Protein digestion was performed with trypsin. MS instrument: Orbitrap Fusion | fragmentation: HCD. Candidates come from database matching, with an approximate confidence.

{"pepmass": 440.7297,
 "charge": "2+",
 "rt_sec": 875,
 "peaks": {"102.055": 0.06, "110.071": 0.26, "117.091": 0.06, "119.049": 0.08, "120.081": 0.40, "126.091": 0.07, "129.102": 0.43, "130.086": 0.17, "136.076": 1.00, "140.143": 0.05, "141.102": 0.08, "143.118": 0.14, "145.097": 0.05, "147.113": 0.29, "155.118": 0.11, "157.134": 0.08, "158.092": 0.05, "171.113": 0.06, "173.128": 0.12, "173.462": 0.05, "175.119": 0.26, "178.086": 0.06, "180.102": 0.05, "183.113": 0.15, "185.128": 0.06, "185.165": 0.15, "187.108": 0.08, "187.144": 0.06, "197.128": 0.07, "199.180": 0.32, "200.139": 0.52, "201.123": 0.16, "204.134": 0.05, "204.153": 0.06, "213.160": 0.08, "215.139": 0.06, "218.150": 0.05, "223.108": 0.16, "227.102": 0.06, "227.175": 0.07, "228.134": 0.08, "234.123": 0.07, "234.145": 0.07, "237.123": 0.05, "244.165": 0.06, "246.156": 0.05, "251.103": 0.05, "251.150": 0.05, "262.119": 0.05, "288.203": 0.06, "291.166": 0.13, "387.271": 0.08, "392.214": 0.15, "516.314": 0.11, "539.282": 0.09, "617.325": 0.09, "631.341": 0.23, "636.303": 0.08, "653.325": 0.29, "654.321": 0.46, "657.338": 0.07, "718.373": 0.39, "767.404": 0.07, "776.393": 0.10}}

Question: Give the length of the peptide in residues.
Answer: Peptide length = 8 residues.

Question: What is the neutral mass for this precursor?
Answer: It comes to 879.445 Da, via (m/z − 1.00728) × 2.

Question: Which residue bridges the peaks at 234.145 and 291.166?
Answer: A difference of 57.021 is observed; it matches glycine (G), residue mass 57.021.

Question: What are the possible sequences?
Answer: NINFTGSK
Match probability: 99%

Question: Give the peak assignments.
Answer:
200.14  a2
129.10  y1-18
120.08  imm(F)
653.33  y6
147.11  y1
130.09  y1-17
392.21  y4
291.17  y3
539.28  y5
228.13  b2
636.30  y6-17
234.15  y2

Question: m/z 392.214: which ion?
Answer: m/z 392.214 is due to y4, that is, the last 4 residues (TGSK), charge 1+.

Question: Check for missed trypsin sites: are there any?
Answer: Missed cleavages: none.

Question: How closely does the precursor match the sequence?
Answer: The calculated value is m/z 440.7298, and the resulting error is -0.2 ppm.

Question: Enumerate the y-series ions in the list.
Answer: y1, y2, y3, y4, y5 and y6.